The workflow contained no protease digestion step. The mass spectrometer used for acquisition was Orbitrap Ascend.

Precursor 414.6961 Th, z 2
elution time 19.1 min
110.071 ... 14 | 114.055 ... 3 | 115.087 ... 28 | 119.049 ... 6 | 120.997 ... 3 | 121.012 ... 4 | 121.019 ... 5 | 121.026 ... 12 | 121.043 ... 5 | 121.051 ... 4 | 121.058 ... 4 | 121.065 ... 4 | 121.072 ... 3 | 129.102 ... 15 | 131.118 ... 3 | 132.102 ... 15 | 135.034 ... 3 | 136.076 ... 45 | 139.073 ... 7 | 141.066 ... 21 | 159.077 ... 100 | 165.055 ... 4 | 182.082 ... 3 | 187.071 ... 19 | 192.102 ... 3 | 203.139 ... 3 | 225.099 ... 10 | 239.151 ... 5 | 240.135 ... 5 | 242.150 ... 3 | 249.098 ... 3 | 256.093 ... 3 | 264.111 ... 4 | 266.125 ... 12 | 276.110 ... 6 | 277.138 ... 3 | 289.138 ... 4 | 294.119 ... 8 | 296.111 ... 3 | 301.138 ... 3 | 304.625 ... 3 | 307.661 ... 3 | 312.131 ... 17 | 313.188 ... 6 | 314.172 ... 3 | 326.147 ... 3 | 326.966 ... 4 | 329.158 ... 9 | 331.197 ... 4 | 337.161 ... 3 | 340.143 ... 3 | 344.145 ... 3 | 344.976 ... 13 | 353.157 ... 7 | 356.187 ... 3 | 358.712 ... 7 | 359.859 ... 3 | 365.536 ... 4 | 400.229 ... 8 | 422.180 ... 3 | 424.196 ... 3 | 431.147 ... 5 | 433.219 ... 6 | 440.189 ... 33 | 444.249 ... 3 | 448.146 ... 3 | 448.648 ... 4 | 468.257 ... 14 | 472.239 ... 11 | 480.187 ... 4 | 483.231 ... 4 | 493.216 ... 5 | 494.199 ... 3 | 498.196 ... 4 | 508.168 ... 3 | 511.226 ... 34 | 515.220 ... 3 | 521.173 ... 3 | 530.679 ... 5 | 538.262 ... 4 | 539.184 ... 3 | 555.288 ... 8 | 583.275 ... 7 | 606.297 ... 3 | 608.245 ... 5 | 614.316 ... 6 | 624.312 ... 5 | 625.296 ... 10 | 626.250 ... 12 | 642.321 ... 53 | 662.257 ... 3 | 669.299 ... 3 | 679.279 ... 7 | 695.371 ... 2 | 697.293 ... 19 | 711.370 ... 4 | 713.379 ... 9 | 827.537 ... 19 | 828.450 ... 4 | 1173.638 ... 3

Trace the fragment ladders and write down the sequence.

A precursor at m/z 414.6961 with charge 2+ means a neutral mass of 827.378 Da.

With water plus a proton (19.018) as the starting point, the y ladder from the C-terminus reads:
y1 132.102: +113.084 = L/I
y2 203.139: +71.037 = A
y3 331.197: +128.058 = Q
y4 468.257: +137.060 = H
y5 555.288: +87.031 = S
y6 642.321: +87.033 = S
Final y -> MH+: 186.06 = a gap (could be W, or A + D, or E + G, in either order)

The b series is read from the N-terminus and starts from a proton (1.007):
b? 187.071: +186.064 = a gap (could be W, or A + D, or E + G, in either order)
b? 498.196: +311.125 = residues left unassigned
b? 626.250: +128.054 = Q
b? 697.293: +71.043 = A
Remaining mass between the last b ion and MH+ - H2O: 113.08 = L/I

That gives <186.064>SSHQAL; these steps do not settle the rest. Any L could be I.

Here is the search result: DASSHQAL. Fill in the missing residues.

DA weighs 186.064, for the gap of 186.064.
Total: 827.377 Da calculated, 827.378 Da from the precursor.

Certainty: 99%
Peak annotations:
110.071 imm. H
132.102 y1
159.077 a2
187.071 b2
203.139 y2
256.093 b3-H2O
294.119 internal SSH-H2O
304.625 b6-H2O²⁺
312.131 internal SSH
313.188 y3-H2O
314.172 y3-NH3
331.197 y3
337.161 internal HQA
340.143 b7-H2O²⁺
353.157 internal SHQ
424.196 internal SHQA
440.189 internal SSHQ
468.257 y4
480.187 b5-H2O
498.196 b5
538.262 y5-NH3
555.288 y5
608.245 b6-H2O
624.312 y6-H2O
625.296 y6-NH3
626.250 b6
642.321 y6
669.299 a7
679.279 b7-H2O
697.293 b7